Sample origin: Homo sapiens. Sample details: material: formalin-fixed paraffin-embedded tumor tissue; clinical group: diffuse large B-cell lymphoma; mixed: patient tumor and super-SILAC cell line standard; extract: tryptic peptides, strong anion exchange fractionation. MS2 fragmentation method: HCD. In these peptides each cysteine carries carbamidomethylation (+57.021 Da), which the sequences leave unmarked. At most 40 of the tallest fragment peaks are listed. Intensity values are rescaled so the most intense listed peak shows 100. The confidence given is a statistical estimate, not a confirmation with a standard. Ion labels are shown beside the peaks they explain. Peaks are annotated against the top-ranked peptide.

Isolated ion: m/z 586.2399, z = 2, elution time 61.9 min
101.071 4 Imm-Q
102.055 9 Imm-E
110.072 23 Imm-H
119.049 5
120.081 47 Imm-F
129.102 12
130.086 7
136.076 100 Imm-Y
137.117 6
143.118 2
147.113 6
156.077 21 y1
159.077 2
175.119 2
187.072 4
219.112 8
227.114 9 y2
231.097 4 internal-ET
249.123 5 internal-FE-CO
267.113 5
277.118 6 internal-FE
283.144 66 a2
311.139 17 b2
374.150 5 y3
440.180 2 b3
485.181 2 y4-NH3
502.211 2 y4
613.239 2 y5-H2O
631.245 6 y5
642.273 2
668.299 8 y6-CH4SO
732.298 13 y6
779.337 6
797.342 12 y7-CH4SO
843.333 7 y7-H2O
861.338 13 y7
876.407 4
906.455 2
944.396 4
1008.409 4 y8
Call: YFETEQM(ox)AH (prob. 99%)
Matched intensity: 83%
Source protein: F-BAR and double SH3 domains protein 2 (FCHSD2, O94868)
Precursor neutral mass: 1170.465 Da
Residues the ladder does not order: none